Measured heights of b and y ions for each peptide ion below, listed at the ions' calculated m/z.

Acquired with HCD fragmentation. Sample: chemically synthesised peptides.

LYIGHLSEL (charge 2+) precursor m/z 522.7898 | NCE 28
(132.102 : 231) (y1)
(261.145 : 29) (y2)
(277.155 : 546) (b2)
(348.177 : 17) (y3)
(384.716 : 25) (y7^2)
(390.239 : 16) (b3)
(392.721 : 9) (b7^2)
(457.243 : 29) (b8^2)
(461.261 : 32) (y4)
(466.248 : 33) (y8^2)
(584.319 : 154) (b5)
(598.320 : 102) (y5)
(655.341 : 339) (y6)
(697.403 : 87) (b6)
(768.425 : 999) (y7)
(784.435 : 89) (b7)
(913.478 : 211) (b8)
(931.488 : 313) (y8)

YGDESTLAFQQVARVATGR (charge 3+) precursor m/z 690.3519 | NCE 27
(221.092 : 208) (b2)
(336.119 : 261) (b3)
(465.162 : 101) (b4)
(543.312 : 140) (y10^2)
(616.847 : 466) (y11^2)
(652.365 : 875) (y12^2)
(708.907 : 535) (y13^2)
(759.431 : 708) (y14^2)
(802.947 : 999) (y15^2)
(867.468 : 311) (y16^2)
(924.982 : 425) (y17^2)
(953.492 : 634) (y18^2)

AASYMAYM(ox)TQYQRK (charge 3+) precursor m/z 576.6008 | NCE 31
(143.081 : 595) (b2)
(147.113 : 232) (y1)
(230.114 : 192) (b3)
(303.214 : 99) (y2)
(431.272 : 78) (y3)
(485.742 : 119) (y7^2)
(567.274 : 324) (y8^2)
(594.336 : 196) (y4)
(602.793 : 734) (y9^2)
(668.313 : 999) (y10^2)
(722.394 : 149) (y5)
(749.844 : 333) (y11^2)
(793.361 : 799) (y12^2)
(823.442 : 286) (y6)
(828.879 : 37) (y13^2)
(970.477 : 154) (y7)
(1133.541 : 112) (y8)
(1204.578 : 105) (y9)

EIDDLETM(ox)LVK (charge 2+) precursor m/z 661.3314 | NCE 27
(147.113 : 297) (y1)
(243.134 : 248) (b2)
(246.181 : 140) (y2)
(358.161 : 49) (b3)
(359.265 : 102) (y3)
(425.241 : 26) (y7^2)
(473.188 : 139) (b4)
(506.301 : 121) (y4)
(540.268 : 110) (y9^2)
(586.272 : 35) (b5)
(596.810 : 13) (y10^2)
(607.348 : 546) (y5)
(715.314 : 15) (b6)
(736.391 : 895) (y6)
(816.362 : 20) (b7)
(849.475 : 346) (y7)
(963.398 : 16) (b8)
(964.502 : 286) (y8)
(1076.482 : 17) (b9)
(1079.529 : 999) (y9)
(1192.613 : 13) (y10)

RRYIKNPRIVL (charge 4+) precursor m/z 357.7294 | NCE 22
(132.102 : 138) (y1)
(231.170 : 19) (y2)
(277.836 : 16) (b6^3)
(299.208 : 14) (y5^2)
(310.187 : 4) (b7^3)
(359.230 : 43) (b5^2)
(362.221 : 172) (b8^3)
(399.916 : 203) (b9^3)
(416.251 : 26) (b6^2)
(424.603 : 7) (y10^3)
(432.939 : 999) (b10^3)
(500.355 : 9) (y4)
(542.828 : 5) (b8^2)
(597.408 : 41) (y5)

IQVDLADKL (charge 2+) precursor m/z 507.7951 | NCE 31
(132.102 : 56) (y1)
(242.150 : 840) (b2)
(260.197 : 347) (y2)
(337.690 : 9) (y6^2)
(341.218 : 52) (b3)
(375.224 : 269) (y3)
(442.248 : 235) (b8^2)
(446.261 : 270) (y4)
(451.253 : 33) (y8^2)
(456.245 : 73) (b4)
(559.345 : 265) (y5)
(569.329 : 17) (b5)
(674.372 : 424) (y6)
(773.440 : 999) (y7)
(883.488 : 63) (b8)
(901.499 : 268) (y8)

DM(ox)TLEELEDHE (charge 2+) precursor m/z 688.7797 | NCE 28
(148.060 : 19) (y1)
(263.070 : 949) (b2)
(285.119 : 299) (y2)
(364.117 : 620) (b3)
(400.146 : 275) (y3)
(450.683 : 9) (y7^2)
(477.201 : 84) (b4)
(507.225 : 23) (y8^2)
(529.189 : 311) (y4)
(557.749 : 14) (y9^2)
(606.244 : 92) (b5)
(631.266 : 18) (y10^2)
(642.273 : 365) (y5)
(735.287 : 68) (b6)
(771.316 : 477) (y6)
(848.371 : 13) (b7)
(900.358 : 999) (y7)
(977.413 : 29) (b8)
(1013.442 : 488) (y8)
(1114.490 : 782) (y9)

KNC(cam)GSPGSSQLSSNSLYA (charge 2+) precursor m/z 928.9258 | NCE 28
(243.145 : 50) (b2)
(253.118 : 714) (y2)
(366.202 : 70) (y3)
(403.176 : 75) (b3)
(460.197 : 86) (b4)
(502.217 : 69) (b10^2)
(547.229 : 946) (b5)
(558.759 : 90) (b11^2)
(567.277 : 37) (y5)
(602.275 : 73) (b12^2)
(644.282 : 26) (b6)
(645.791 : 40) (b13^2)
(701.304 : 95) (b7)
(702.812 : 97) (b14^2)
(741.341 : 35) (y7)
(746.328 : 999) (b15^2)
(788.336 : 182) (b8)
(802.870 : 204) (b16^2)
(854.425 : 50) (y8)
(875.368 : 232) (b9)
(884.402 : 152) (b17^2)
(1003.426 : 264) (b10)
(1116.510 : 502) (b11)
(1203.542 : 235) (b12)
(1290.574 : 62) (b13)
(1310.622 : 144) (y13)
(1404.617 : 47) (b14)